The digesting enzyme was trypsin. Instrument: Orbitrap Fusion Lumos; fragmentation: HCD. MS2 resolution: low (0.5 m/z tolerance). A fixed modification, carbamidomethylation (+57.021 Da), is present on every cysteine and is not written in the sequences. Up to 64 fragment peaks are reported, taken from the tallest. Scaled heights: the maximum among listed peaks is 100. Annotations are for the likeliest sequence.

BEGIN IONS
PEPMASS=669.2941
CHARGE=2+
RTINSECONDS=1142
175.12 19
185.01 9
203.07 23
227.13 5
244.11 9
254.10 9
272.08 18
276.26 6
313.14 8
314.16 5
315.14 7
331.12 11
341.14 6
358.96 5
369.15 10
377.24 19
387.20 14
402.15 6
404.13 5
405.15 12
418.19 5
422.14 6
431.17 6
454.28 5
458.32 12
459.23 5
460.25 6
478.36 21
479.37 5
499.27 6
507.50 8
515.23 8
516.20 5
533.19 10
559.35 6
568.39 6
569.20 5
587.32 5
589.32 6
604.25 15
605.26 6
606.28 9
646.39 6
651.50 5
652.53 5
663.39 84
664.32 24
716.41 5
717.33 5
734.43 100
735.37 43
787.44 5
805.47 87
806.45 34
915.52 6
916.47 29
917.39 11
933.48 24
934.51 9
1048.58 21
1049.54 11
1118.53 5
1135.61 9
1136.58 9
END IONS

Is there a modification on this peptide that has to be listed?
Nope.

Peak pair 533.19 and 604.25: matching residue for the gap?
Here the gap is 71.06, a match for alanine (A) with its residue mass of 71.04.

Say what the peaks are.
276.26 is y2 | 377.24 is y3 | 478.36 is y4 | 606.28 is y5 | 663.39 is y6 | 734.43 is y7 | 805.47 is y8 | 933.48 is y9 | 1048.58 is y10 | 1135.61 is y11 | 568.39 is y11(2+) | 203.07 is b2 | 405.15 is b4 | 533.19 is b5 | 604.25 is b6 | 460.25 is y4-18 | 589.32 is y5-17 | 646.39 is y6-17 | 716.41 is y7-18 | 787.44 is y8-18 | 915.52 is y9-18 | 916.47 is y9-17 | 458.32 is y9-18(2+) | 1118.53 is y11-17 | 185.01 is b2-18 | 272.08 is b3-18 | 387.20 is b4-18 | 515.23 is b5-18 | 587.32 is b6-17 | 175.12 is a2 | 479.37 is y4 13C | 605.26 is b6 13C | 664.32 is y6 13C | 735.37 is y7 13C | 806.45 is y8 13C | 917.39 is y9-17 13C | 934.51 is y9 13C | 1049.54 is y10 13C

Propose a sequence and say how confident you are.
DSSDQAAGQTTEK
How sure: 99%

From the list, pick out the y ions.
y2, y3, y4, y5, y6, y7, y8, y9, y10 and y11.

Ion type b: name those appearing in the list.
b2, b4, b5 and b6.

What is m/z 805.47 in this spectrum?
Identity of m/z 805.47: y8 - the last 8 residues (AAGQTTEK), charge 1+.